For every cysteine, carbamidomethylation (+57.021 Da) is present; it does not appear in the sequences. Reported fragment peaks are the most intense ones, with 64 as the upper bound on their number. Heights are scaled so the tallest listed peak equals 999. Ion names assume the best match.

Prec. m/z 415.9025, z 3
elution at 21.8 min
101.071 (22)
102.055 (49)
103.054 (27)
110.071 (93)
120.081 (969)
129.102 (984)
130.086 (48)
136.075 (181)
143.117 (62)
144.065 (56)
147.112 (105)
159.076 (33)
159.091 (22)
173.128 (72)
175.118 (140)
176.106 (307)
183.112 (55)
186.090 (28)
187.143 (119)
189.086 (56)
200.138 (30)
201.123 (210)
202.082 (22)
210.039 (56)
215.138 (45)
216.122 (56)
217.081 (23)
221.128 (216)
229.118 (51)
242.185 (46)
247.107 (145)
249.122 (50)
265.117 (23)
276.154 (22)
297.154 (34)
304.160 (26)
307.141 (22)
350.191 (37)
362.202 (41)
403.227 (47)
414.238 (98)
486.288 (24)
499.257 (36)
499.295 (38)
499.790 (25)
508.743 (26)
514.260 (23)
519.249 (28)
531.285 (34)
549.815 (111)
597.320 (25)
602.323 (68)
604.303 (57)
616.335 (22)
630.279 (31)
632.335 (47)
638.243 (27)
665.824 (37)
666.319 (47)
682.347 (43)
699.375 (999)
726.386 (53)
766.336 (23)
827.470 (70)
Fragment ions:
imm. Q: 101.071
imm. E: 102.055
imm. F: 120.081
int(TG): 159.076
y1: 175.118
int(VE-CO): 201.123
a2: 221.128
int(VE): 229.118
int(LK): 242.185
b2: 249.122
int(PAQ): 297.154
y2: 304.160
y6++: 350.191
y3: 403.227
y7++: 414.238
y9++: 499.295
y4-NH3: 514.260
y4: 531.285
y10++: 549.815
y5: 602.323
y6-NH3: 682.347
y6: 699.375
y7: 827.470
Best match: FTGLKPAQVER
Conf.: high, 99%
Modifications: none | Theoretical neutral mass: 1244.6877 Da | Precursor mass error: -1.6 ppm | Cleavages seen: 9 of 10 | Precursor neutral mass: 1244.686 Da | Order taken from the database: G3-L4

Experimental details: The biological material was derived from Actinia fragacea. Conditions of this sample: extract: SDT buffer protein extract, trypsin digest. The proteins had been digested by trypsin. Spectra were acquired by HCD fragmentation; the instrument was Q Exactive HF.